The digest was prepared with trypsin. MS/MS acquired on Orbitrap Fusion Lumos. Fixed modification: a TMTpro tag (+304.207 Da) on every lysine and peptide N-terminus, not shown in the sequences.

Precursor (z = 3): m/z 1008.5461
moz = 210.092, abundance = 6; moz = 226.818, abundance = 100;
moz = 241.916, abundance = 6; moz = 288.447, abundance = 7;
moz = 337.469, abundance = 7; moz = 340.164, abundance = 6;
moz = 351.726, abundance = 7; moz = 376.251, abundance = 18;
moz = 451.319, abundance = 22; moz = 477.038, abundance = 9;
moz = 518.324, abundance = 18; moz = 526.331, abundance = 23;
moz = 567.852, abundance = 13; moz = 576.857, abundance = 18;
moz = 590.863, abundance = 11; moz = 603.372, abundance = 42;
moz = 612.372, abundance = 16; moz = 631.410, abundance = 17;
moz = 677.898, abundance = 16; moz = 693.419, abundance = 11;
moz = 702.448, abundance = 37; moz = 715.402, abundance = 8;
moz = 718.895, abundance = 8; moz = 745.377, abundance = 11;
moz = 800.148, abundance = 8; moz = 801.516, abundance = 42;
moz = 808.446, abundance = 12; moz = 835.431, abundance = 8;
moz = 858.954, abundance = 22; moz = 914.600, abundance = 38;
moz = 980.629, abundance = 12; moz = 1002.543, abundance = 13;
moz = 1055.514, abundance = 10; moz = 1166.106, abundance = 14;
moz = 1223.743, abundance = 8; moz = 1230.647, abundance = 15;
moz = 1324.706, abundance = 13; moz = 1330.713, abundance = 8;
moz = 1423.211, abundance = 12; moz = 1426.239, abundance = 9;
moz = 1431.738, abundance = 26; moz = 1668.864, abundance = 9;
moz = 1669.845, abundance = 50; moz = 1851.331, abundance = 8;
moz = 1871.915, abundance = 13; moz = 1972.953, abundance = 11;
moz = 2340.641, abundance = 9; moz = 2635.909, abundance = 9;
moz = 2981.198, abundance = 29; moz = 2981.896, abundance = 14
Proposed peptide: AAAIAVIHTAMPAGDVWTIDQNK + a sodium ion in place of a proton (+21.982 Da) (site open)
Estimated confidence: probable, 90%
Neutral mass: 3022.616 Da
Peaks accounted for:
y(12): 1669.845
b(10)-H2O²⁺: 603.372
b(6): 801.516
b(7): 914.600
b(5): 702.448
b(8)²⁺: 526.331
y(1): 451.319
b(15)²⁺: 858.954
b(3): 518.324
b(1): 376.251
b(9)²⁺: 576.857
b(4): 631.410
b(11)²⁺: 677.898
b(10)²⁺: 612.372
b(20)²⁺: 1166.106
precursor-H2O³⁺: 1002.543
y(14): 1871.915
y(22)²⁺: 1324.706
b(9)-H2O²⁺: 567.852
y(4): 808.446
y(15): 1972.953
y(3): 693.419
y(16)²⁺: 1055.514
y(12)²⁺: 835.431
b(10): 1223.743